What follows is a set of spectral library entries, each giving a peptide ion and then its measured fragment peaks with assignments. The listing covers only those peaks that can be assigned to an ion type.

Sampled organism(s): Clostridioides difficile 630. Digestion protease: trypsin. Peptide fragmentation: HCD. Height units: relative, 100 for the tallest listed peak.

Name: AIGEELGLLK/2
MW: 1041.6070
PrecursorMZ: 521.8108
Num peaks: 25
102.0555 1 imm(E)
129.1023 5 y1-H2O
130.0865 3 y1-NH3
147.1127 7 y1
157.1335 100 a2
159.0764 2 internal-GE-CO
171.1126 3 internal-IG
185.1283 18 b2
187.0711 7 internal-GE
242.1499 3 b3
260.1967 9 y2
284.1964 3 internal-LGL
300.1541 3 internal-IGE
316.1137 7 internal-GEE
373.2803 4 y3
413.2400 2 internal-ELGL
429.1967 3 internal-IGEE
430.3022 16 y4
543.3850 10 y5
654.4192 3 y6-H2O
672.4282 12 y6
801.4717 6 y7
840.4796 3 y8-H2O
858.4926 95 y8
971.5785 2 y9
Estimated confidence: 99%

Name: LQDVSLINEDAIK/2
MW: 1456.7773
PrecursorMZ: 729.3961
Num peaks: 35
129.1023 7 y1-H2O
130.0862 8 y1-NH3
147.1132 18 y1
187.1082 9 internal-VS
201.1231 8 internal-SL
215.1027 7 internal-DV
225.1236 31 b2-NH3
242.1501 76 b2
244.0930 45 internal-QD
260.1962 8 y2
284.1239 8 internal-DVS-H2O
302.1342 8 internal-DVS
331.2344 18 y3
340.1499 16 b3-NH3
343.1615 11 internal-QDV
357.1773 100 b3
359.1196 7 internal-NED
415.2206 12 internal-DVSL
428.2516 15 y4-H2O
430.1555 21 internal-NEDA
446.2612 19 y4
557.2940 8 y5-H2O
575.3042 11 y5
663.8498 8 y12-H2O^2+
664.3474 11 y12-NH3^2+
672.3141 11 y6-NH3
689.3474 49 y6
802.4301 48 y7
915.5167 26 y8
1002.5479 84 y9
1101.6141 23 y10
1102.6176 28 y10 iso1
1216.6445 60 y11
1327.6777 6 y12-NH3
1328.6726 9 y12-NH3 iso1
Estimated confidence: 99%

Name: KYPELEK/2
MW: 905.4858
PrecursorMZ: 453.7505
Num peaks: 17
101.1076 3 a1
102.0554 4 imm(E)
129.1025 100 y1-H2O
130.0865 19 y1-NH3
136.0759 43 imm(Y)
147.1133 18 y1
258.1451 8 y2-H2O
274.1549 4 b2-H2O
276.1557 9 y2
292.1655 4 b2
340.1861 17 internal-PEL
389.2396 15 y3
469.2286 14 internal-PELE
500.2755 3 y4-H2O
518.2837 2 y4
615.3356 63 y5
778.3951 14 y6
Estimated confidence: 99%

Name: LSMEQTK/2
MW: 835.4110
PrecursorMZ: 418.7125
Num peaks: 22
101.0714 10 imm(Q)
102.0555 5 imm(E)
104.0529 8 imm(M)
129.1021 13 y1-H2O
130.0862 10 y1-NH3
147.1130 14 y1
173.1287 100 a2
191.0849 4 internal-SM-CO
201.1235 23 b2
212.1030 3 internal-QT-H2O
219.0795 3 internal-SM
230.1126 2 internal-QT
248.1600 13 y2
358.2088 8 y3-H2O
359.1925 3 y3-NH3
376.2188 5 y3
389.1461 3 internal-MEQ
487.2524 4 y4-H2O
505.2622 19 y4
636.3036 29 y5
705.3293 5 y6-H2O
723.3348 45 y6
Estimated confidence: 99%

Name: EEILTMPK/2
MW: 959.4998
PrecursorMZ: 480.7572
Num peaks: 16
102.0555 9 a1
129.1024 10 y1-H2O
130.0865 6 y1-NH3
147.1130 17 y1
226.1552 27 y2-H2O
231.0965 15 a2
241.0820 8 b2-H2O
244.1658 100 y2
259.0927 16 b2
310.2126 5 internal-ILT-H2O
328.2238 10 internal-ILT
354.1642 6 b3-H2O
375.2069 19 y3
476.2539 30 y4
589.3419 35 y5
702.4198 10 y6
Estimated confidence: 99%